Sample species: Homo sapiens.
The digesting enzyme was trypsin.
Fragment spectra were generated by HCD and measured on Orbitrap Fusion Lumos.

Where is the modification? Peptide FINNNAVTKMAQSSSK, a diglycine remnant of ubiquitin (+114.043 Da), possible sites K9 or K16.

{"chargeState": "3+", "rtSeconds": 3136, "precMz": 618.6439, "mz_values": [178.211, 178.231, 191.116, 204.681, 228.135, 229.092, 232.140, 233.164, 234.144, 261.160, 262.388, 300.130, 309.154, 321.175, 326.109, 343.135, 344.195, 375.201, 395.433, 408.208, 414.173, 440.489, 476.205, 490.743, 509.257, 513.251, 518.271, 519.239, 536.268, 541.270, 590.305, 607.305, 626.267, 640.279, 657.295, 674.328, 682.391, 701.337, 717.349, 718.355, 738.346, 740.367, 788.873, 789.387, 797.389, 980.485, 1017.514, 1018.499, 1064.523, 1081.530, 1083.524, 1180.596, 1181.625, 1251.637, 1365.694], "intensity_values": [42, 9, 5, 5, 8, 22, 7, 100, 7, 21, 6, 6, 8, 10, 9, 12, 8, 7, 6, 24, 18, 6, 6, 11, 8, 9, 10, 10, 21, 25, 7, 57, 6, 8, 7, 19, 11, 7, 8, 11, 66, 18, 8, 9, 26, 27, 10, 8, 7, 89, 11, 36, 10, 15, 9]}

Modification at K9 explains y(4) at 408.208, y(6) at 607.305 and y(7) at 738.346; modification at K16 does not. The modification resides on K9; written in full, FINNNAVTK[GG]MAQSSSK.

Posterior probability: 99%
Interpreted peaks: 234.144 y(2) +SK; 321.175 y(3) +S; 408.208 y(4) +S; 536.268 y(5) +Q; 607.305 y(6) +A; 738.346 y(7) +M; 980.485 y(8) +K[GG]; 490.743 y(8) 2+; 1081.530 y(9) +T; 541.270 y(9) 2+; 1180.596 y(10) +V; 1251.637 y(11) +A; 1365.694 y(12) +N; 740.367 y(13) 2+ +N; 797.389 y(14) 2+ +N; 261.160 b(2) +FI; 375.201 b(3) +N; 674.328 b(6) +NNA; 519.239 y(5)-NH3; 788.873 y(14)-NH3 2+; 657.295 b(6)-NH3; 233.164 a(2); 228.135 IN internal; 229.092 NN internal; 300.130 NNA internal; 343.135 NNN internal; 344.195 TK[GG] internal; 414.173 NNNA internal